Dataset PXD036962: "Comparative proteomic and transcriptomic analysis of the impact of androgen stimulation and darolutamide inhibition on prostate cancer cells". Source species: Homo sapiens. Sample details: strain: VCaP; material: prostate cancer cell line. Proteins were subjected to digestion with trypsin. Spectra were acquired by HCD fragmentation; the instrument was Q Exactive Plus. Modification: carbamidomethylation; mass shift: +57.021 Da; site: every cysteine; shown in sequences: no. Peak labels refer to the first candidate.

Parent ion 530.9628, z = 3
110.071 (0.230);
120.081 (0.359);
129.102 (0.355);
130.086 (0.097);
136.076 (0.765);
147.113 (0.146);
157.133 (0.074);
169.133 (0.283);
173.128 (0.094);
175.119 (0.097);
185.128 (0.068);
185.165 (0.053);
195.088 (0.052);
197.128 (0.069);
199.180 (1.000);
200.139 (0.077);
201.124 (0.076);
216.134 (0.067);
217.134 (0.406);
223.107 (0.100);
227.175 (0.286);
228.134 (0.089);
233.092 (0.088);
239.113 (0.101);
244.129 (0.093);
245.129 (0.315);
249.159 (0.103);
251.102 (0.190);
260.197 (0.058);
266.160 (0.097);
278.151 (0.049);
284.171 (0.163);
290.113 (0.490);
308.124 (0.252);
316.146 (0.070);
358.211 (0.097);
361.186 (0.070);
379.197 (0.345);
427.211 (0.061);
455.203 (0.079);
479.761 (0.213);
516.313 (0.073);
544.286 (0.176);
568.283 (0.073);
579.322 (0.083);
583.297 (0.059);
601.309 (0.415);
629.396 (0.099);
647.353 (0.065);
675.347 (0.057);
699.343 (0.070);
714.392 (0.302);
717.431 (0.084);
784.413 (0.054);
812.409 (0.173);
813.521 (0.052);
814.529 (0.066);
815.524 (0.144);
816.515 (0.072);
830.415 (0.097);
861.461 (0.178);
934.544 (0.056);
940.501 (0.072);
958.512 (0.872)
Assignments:
y1	147.113
y2	284.171
y4	544.286
y5	601.309
y6	714.392
y7	861.461
y8	958.512
y8²⁺	479.761
b2	227.175
y1-H2O	129.102
y1-NH3	130.086
y2-H2O	266.160
a2	199.180
int VP-CO	169.133
int VP	197.128
int PF-CO	217.134
int YS-CO	223.107
int YS-H2O	233.092
int SGV	244.129
int PF	245.129
int YS	251.102
int YSG-H2O	290.113
int YSG	308.124
int PFL	358.211
int GPYH	455.203
int PFLGPY	675.347
imm. H	110.071
imm. F	120.081
imm. Y	136.076
Peptide candidates:
* LLYSGVPFLGPYHK (firm)
Molecular formula: C79H115N17O18; Precursor mass error: +3.7 ppm; Bond coverage: 8 of 13; From protein: Suppressor of tumorigenicity 14 protein (ST14, Q9Y5Y6); Taxon: Homo sapiens; Observed mass: 1589.867 Da; Residues whose order the peaks leave open: Y3-V6, P11-Y12